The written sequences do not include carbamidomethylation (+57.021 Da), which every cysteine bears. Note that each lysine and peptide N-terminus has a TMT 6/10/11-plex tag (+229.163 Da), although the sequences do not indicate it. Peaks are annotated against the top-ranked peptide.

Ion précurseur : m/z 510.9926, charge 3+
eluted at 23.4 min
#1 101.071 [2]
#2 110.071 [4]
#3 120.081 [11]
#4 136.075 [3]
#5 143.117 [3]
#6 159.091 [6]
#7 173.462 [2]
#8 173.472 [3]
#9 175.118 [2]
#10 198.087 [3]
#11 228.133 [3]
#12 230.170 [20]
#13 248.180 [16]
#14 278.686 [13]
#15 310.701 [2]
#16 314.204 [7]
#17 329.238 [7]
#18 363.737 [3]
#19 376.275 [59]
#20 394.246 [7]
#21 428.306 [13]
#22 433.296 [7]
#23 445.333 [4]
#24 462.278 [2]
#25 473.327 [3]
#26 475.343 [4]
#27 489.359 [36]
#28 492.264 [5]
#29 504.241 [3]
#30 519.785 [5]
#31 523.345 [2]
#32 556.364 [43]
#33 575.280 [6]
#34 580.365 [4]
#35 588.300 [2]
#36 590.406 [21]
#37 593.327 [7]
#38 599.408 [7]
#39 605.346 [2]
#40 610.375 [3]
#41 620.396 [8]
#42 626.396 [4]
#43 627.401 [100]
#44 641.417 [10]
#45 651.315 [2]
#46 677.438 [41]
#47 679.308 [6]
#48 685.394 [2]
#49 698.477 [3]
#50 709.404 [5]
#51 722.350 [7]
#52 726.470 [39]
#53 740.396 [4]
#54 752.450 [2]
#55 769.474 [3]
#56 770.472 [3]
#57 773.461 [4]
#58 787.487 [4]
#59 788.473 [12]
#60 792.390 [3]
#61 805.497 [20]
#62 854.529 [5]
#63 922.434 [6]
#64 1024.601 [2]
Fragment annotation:
- 627.40: b4+
- 376.28: y1+
- 556.36: b3+
- 677.44: y4+
- 726.47: b5+
- 489.36: y2+
- 590.41: y3+
- 805.50: y5+
- 230.17: intact tag
- 428.31: b2+
- 788.47: y5-NH3+
- 599.41: a4+
- 329.24: b1+
- 394.25: y5-H2O++
- 854.53: b6+
- 787.49: y5-H2O+
- 698.48: a5+
- 228.13: int(VQ)
- 610.38: b4-NH3+
- 1024.60: b8-H2O+
- 101.07: Imm-Q
Top candidate: VVQAVQSTLK
Reliability: almost certain
PTMs: only the fixed ones; Molecular formula: C63[13C]8H125N15[15N]2O19; Calculated monoisotopic mass: 1529.9547 Da; Matched intensity: 69%; Backbone bonds with an ion: 9 of 9; Protein match: Uncharacterized protein (CTHT_0007400, G0RYP3); Protein positions: 883-892; Taxon: Chaetomium thermophilum; Residues whose order the peaks leave open: none

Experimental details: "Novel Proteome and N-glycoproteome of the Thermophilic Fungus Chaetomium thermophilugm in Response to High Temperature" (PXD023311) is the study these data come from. The specimen is from Thermochaetoides thermophila. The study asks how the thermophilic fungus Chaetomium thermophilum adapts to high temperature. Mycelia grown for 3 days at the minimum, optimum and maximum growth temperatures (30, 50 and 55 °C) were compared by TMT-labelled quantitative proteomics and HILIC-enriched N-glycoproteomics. Sample conditions: strain: CGMCC 3.17990; material: mycelium; medium: CCM medium; time: 3 days growth; temperature: 30, 50 and 55 °C mixed in one TMT set; fraction: 8. Protease for the digest: trypsin. Mass spectrometer Q Exactive Plus, fragmentation HCD.